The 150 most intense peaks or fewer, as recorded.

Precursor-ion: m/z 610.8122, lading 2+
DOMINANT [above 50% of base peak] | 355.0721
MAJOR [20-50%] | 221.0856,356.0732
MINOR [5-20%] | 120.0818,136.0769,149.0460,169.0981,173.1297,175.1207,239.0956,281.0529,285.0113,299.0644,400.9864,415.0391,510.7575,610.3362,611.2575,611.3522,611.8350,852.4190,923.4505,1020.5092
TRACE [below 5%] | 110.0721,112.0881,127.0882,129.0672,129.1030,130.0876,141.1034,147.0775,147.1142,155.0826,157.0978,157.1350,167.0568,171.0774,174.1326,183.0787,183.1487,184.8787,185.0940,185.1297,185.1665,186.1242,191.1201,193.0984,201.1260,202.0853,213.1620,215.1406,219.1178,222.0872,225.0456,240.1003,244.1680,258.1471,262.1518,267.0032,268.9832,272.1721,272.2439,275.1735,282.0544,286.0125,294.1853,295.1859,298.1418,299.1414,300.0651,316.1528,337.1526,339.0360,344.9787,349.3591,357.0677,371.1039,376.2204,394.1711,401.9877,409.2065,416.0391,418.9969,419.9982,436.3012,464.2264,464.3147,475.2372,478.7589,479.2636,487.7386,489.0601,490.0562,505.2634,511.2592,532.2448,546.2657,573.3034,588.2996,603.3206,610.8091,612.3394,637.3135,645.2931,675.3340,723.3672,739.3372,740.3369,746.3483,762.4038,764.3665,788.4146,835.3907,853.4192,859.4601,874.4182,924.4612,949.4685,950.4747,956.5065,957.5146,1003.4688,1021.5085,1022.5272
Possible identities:
- SIPALSM[Oxidation]ETQK, 90%
PTMs: oxidation on M7
Elemental formula: C51H89N13O19S
Intensity explained: 18%
Bond coverage: 8 of 10
Organism: Homo sapiens
Residues the ladder does not order: S1-I2, S6-M7
Interpreted peaks:
  147.1142 y1
  275.1735 y2
  376.2204 y3
  505.2634 y4
  739.3372 y6
  852.4190 y7
  923.4505 y8
  1020.5092 y9
  510.7575 y9(2+)
  201.1260 b2
  129.1030 y1-H2O
  130.0876 y1-NH3
  258.1471 y2-NH3
  588.2996 y5-CH4SO
  675.3340 y6-CH4SO
  788.4146 y7-CH4SO
  835.3907 y7-NH3
  859.4601 y8-CH4SO
  956.5065 y9-CH4SO
  1003.4688 y9-NH3
  478.7589 y9-CH4SO(2+)
  173.1297 a2
  174.1326 a2+i
  479.2636 y9-CH4SO(2+)+i
  511.2592 y9(2+)+i
  740.3369 y6+i
  853.4192 y7+i
  924.4612 y8+i
  957.5146 y9-CH4SO+i
  1021.5085 y9+i

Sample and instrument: Source species: Homo sapiens. Conditions of this sample: strain: LNCaP; material: cells; health: prostate cancer; genotype: overexpression of 3xFlag-VSTM2L; treatment: anti-Flag pull-down of VSTM2L; extract: anti-Flag immunoprecipitate, gel bands. Digestion was done with trypsin. Acquisition details: instrument Q Exactive HF, fragmentation HCD.